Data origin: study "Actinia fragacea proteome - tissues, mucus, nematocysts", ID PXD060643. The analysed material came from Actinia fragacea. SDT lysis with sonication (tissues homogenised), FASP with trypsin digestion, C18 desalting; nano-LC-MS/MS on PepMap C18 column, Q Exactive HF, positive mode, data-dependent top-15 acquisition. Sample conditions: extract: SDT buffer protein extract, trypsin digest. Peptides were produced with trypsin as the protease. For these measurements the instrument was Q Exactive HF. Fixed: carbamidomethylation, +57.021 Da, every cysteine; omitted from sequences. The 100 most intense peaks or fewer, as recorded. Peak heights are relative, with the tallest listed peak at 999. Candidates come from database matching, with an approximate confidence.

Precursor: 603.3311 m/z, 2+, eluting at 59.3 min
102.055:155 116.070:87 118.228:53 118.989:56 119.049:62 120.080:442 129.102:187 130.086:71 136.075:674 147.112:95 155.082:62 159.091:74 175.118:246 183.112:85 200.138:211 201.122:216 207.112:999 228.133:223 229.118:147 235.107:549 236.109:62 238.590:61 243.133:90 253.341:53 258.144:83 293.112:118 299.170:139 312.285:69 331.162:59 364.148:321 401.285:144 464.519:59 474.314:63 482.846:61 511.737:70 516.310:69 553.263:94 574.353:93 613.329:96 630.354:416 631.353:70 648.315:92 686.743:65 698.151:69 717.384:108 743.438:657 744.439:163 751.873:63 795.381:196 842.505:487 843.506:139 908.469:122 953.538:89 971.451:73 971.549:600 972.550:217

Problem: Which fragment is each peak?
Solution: y1 = 175.12; y3 = 401.29; y4 = 516.31; y5 = 630.35; y6 = 743.44; y7 = 842.51; y8 = 971.55; b2 = 235.11; b3 = 364.15; y5-NH3 = 613.33; y8-H2O = 953.54; a2 = 207.11; internal LN-CO = 200.14; internal EV-CO = 201.12; internal LN = 228.13; internal EV = 229.12; internal YE = 293.11; imm. E = 102.06; imm. Y = 136.08; b2 iso1 = 236.11; y5 iso1 = 631.35; y6 iso1 = 744.44; y7 iso1 = 843.51; y8 iso1 = 972.55

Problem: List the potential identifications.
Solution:
1. AYEVLNDILR, probability 99%

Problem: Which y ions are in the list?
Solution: y1, y3, y4, y5, y6, y7 and y8.

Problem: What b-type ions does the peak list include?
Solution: b2 and b3.

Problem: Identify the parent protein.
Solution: RNA-binding protein RO60 (LOC116296927, A0A6P8HZQ9, Actinia tenebrosa), residues 128 to 137.

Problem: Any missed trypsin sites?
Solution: No site was missed.